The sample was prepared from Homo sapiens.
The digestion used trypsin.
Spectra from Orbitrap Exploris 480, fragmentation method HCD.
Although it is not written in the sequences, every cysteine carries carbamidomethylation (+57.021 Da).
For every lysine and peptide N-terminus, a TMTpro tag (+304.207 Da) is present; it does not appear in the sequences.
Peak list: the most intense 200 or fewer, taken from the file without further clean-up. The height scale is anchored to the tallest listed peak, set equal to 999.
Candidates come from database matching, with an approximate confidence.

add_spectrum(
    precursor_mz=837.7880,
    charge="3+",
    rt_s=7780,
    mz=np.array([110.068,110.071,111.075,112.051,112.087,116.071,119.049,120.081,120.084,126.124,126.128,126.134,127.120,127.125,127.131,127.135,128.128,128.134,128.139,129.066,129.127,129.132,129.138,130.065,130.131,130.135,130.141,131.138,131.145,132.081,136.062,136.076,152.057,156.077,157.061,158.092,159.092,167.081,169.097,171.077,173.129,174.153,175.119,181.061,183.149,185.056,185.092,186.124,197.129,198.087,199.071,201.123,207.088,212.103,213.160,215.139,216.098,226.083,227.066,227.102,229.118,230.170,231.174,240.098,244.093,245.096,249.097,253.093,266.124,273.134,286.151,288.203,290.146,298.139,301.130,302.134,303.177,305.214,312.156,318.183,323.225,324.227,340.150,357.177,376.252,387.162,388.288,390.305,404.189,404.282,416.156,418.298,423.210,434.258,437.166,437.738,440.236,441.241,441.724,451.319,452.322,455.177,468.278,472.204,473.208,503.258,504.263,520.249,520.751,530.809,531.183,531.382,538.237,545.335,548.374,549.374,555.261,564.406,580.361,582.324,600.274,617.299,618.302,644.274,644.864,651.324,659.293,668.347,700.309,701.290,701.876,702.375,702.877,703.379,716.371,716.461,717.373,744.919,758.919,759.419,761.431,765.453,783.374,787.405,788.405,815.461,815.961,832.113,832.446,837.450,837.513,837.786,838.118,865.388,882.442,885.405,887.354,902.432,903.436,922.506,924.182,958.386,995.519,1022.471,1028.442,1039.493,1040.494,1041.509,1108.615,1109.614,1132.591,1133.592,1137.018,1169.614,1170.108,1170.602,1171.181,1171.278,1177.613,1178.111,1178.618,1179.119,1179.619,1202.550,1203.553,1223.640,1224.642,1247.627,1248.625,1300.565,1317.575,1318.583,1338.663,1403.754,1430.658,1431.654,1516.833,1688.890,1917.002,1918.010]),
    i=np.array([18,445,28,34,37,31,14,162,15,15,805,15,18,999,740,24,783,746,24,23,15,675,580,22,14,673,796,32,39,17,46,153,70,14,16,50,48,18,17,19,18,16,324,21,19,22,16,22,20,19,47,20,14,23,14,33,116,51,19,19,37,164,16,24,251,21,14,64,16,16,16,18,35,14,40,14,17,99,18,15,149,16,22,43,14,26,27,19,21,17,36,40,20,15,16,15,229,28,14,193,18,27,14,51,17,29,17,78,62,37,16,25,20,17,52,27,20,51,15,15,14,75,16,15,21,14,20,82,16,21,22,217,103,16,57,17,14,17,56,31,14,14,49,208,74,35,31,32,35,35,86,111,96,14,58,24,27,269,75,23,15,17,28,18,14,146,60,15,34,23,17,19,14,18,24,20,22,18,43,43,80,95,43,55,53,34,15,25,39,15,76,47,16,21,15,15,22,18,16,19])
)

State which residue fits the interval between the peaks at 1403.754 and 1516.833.
Here the gap is 113.079, a match for leucine or isoleucine (L/I) with its residue mass of 113.084.

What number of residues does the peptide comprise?
The peptide has 18 residues.

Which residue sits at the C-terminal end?
That is arginine (R).

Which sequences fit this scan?
TRLQQELDDLLVDLDHQR
Posterior probability: 0.99

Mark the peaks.
175.12,y(1)
303.18,y(2)
440.24,y(3)
555.26,y(4)
668.35,y(5)
783.37,y(6)
882.44,y(7)
441.72,y(7)++
995.52,y(8)
1108.62,y(9)
1223.64,y(10)
1338.66,y(11)
530.81,b(6)++
644.86,b(8)++
1403.75,b(9)
702.38,b(9)++
1516.83,b(10)
758.92,b(10)++
815.46,b(11)++
922.51,b(13)++
158.09,y(1)-NH3
286.15,y(2)-NH3
423.21,y(3)-NH3
538.24,y(4)-NH3
651.32,y(5)-NH3
545.34,b(2)-NH3
832.11,precursor-NH3+++
837.79,precursor+++
110.07,H immonium
112.09,R-NH3 immonium
305.21,tag ion
126.12,tag reporter
126.13,tag reporter
126.13,tag reporter
127.12,tag reporter
127.13,tag reporter
127.13,tag reporter
127.14,tag reporter
128.13,tag reporter
128.13,tag reporter
128.14,tag reporter
129.13,tag reporter
129.13,tag reporter
129.14,tag reporter
130.13,tag reporter
130.14,tag reporter
130.14,tag reporter
131.14,tag reporter
131.15,tag reporter
111.08,H immonium isotope
441.24,y(3) isotope
702.88,b(9)++ isotope
703.38,b(9)++ 2nd isotope
759.42,b(10)++ isotope
815.96,b(11)++ isotope
832.45,precursor-NH3+++ isotope
838.12,precursor+++ isotope
1109.61,y(9) isotope
1224.64,y(10) isotope